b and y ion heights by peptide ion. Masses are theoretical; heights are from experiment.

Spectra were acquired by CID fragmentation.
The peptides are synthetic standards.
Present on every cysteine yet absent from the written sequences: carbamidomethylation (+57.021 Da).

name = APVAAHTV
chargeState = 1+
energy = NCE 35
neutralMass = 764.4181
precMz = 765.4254
1) 268.166	30 b3
2) 339.203	80 b4
3) 356.193	360 y3
4) 410.240	80 b5
5) 427.230	90 y4
6) 498.267	420 y5
7) 547.299	999 b6
8) 597.336	110 y6
9) 648.346	989 b7
10) 694.388	40 y7

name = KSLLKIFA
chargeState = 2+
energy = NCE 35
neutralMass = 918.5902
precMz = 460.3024
1) 216.134	67 b2
2) 237.123	422 y2
3) 329.218	44 b3
4) 350.207	111 y3
5) 352.739	22 y6(2+)
6) 415.779	577 b7(2+)
7) 442.302	577 b4
8) 478.302	133 y4
9) 570.397	178 b5
10) 591.386	178 y5
11) 683.481	311 b6
12) 704.471	289 y6
13) 791.503	999 y7

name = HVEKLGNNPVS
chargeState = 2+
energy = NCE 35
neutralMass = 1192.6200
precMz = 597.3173
1) 237.135	210 b2
2) 302.171	100 y3
3) 366.177	40 b3
4) 389.714	20 b7(2+)
5) 416.214	70 y4
6) 446.735	30 b8(2+)
7) 479.254	30 y9(2+)
8) 494.272	40 b4
9) 495.262	140 b9(2+)
10) 528.788	110 y10(2+)
11) 530.257	330 y5
12) 544.796	999 b10(2+)
13) 587.278	10 y6
14) 607.356	40 b5
15) 664.378	30 b6
16) 700.362	50 y7
17) 778.421	100 b7
18) 828.457	80 y8
19) 892.464	270 b8
20) 957.500	519 y9
21) 1056.568	160 y10